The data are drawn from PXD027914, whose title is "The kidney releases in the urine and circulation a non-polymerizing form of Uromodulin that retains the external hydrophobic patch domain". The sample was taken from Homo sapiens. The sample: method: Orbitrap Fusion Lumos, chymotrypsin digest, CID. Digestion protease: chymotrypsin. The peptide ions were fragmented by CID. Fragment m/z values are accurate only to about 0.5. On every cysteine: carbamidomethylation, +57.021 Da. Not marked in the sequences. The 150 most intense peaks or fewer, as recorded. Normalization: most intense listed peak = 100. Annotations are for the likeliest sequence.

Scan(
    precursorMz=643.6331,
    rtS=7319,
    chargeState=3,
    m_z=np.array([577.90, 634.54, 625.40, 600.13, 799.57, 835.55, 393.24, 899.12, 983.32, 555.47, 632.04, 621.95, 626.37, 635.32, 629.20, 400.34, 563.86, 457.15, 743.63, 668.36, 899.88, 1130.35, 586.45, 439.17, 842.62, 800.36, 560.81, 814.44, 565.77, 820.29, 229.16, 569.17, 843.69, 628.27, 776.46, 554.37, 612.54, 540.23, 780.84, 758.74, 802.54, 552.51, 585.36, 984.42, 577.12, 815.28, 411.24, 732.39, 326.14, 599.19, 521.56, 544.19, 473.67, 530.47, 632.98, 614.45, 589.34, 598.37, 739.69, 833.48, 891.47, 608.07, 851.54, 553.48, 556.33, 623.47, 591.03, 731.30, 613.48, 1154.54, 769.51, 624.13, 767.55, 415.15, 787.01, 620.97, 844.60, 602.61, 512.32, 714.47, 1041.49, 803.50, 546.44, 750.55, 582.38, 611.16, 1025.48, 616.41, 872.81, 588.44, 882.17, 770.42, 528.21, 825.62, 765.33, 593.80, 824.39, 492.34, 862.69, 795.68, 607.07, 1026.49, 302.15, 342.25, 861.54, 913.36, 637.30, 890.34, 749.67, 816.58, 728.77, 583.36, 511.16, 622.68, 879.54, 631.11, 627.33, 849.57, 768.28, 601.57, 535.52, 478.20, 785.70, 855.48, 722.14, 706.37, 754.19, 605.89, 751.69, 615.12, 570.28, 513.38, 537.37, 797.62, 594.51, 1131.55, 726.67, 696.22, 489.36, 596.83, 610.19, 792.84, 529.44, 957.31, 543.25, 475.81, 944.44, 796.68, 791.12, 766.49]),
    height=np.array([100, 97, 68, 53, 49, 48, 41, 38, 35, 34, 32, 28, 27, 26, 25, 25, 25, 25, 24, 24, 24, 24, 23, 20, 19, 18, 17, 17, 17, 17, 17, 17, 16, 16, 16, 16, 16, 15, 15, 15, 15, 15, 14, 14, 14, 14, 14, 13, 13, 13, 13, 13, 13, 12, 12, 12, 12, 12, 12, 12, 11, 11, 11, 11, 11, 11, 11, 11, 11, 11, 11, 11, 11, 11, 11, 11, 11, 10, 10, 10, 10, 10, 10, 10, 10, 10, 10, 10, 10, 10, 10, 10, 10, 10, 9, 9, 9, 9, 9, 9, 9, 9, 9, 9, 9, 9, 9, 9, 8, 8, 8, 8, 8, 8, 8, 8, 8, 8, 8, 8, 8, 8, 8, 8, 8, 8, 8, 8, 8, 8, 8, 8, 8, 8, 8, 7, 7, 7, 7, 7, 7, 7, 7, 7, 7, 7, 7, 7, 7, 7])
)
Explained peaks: 799.57: y7; 835.55: b14^2; 899.12: b15^2 or y15^2; 983.32: b8; 555.47: y9^2; 1130.35: b9; 565.77: b9^2; 820.29: b7; 984.42: b8 iso1; 614.45: b10^2; 492.34: b8^2; 1131.55: b9 iso1
Ranked matches:
#1 MVDSEEEYFPEEIAKL	probable
Modified residues: none | Theoretical neutral mass: 1927.8761 Da | Share of listed intensity explained: 14% | Backbone bonds with an ion: 5 of 15 | Source protein: Membrane-bound transcription factor site-1 protease (MBTPS1, Q14703) | Stretches of unproven order: M1-E7, E11-A14, K15-L16